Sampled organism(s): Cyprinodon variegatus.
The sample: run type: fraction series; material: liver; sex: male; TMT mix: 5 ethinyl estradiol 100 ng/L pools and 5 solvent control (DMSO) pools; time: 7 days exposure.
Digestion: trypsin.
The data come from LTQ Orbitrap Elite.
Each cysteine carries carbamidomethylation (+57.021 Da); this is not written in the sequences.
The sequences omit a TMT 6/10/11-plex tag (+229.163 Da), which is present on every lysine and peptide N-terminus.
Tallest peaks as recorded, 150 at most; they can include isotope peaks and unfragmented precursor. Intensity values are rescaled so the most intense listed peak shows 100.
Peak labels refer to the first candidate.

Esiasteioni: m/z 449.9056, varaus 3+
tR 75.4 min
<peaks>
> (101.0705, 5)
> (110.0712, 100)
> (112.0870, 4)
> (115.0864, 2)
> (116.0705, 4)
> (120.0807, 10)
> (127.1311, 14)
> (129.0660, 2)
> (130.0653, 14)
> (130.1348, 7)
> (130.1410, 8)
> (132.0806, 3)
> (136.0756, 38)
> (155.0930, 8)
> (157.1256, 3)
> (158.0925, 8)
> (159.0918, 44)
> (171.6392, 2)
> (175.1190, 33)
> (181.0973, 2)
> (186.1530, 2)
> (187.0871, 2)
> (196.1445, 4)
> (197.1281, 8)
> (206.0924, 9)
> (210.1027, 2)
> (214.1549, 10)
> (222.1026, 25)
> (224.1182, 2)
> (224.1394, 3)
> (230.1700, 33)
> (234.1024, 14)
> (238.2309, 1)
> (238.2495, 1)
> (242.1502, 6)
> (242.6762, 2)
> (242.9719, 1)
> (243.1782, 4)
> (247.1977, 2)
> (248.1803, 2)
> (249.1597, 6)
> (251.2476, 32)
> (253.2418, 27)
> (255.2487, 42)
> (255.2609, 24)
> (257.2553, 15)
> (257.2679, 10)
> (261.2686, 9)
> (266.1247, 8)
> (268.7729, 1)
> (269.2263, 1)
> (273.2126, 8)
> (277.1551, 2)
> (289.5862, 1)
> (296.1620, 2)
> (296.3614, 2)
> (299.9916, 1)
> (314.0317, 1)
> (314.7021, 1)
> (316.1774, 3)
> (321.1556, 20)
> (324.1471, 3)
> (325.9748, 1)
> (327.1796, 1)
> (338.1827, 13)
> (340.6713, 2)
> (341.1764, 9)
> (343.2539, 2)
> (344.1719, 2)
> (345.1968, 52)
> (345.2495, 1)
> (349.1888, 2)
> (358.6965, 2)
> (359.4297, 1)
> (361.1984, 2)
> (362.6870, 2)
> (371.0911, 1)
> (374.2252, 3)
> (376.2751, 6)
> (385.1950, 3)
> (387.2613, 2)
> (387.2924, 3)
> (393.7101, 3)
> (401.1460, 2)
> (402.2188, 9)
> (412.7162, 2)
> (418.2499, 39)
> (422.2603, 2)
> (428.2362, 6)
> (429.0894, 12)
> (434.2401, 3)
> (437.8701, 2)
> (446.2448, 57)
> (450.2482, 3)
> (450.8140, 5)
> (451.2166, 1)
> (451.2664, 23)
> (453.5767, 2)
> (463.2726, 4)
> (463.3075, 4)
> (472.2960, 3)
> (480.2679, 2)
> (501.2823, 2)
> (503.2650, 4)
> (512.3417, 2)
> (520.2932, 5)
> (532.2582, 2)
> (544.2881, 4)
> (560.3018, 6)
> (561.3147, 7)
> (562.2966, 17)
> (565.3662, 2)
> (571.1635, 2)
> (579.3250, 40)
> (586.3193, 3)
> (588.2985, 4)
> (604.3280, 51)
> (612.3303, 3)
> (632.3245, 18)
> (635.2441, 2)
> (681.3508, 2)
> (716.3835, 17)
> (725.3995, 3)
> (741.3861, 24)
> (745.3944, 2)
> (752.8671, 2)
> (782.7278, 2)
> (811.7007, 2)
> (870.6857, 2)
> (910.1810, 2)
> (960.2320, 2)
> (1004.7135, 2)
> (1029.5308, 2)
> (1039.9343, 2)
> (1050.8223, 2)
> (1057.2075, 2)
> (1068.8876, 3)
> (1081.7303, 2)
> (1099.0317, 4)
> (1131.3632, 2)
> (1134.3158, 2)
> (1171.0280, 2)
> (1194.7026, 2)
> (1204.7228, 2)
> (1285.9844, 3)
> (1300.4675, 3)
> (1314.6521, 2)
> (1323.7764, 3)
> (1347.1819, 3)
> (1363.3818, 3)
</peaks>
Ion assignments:
ion	m/z
y1 +R	175.1190
y2 +Y	338.1827
y4 +QL	579.3250
y5 +H	716.3835
y5(2+)	358.6965
b1 +D	345.1968
b2 +T	446.2448
b3 +W	632.3245
b4(2+) +H	385.1950
y1-NH3	158.0925
y2-NH3	321.1556
y3-NH3	434.2401
y4-H2O	561.3147
y4-NH3	562.2966
b2-H2O	428.2362
a2	418.2499
a3	604.3280
QL-CO internal	214.1549
QL internal	242.1502
LY-CO internal	249.1597
HQ internal	266.1247
LY internal	277.1551
WH internal	324.1471
immonium Q	101.0705
immonium H	110.0712
immonium R-NH3	112.0870
immonium Y	136.0756
immonium W	159.0918
intact tag	230.1700
tag reporter	127.1311
tag reporter	130.1348
tag reporter	130.1410
Sequences that fit: {"DTWHQLYR": "99%"}
PTMs: only the fixed ones
Theoretical neutral mass: 1346.6934 Da
Matched intensity: 54%
Bonds covered: 6 of 7
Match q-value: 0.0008
Precursor neutral mass: 1346.695 Da
Order taken from the database: Q5-L6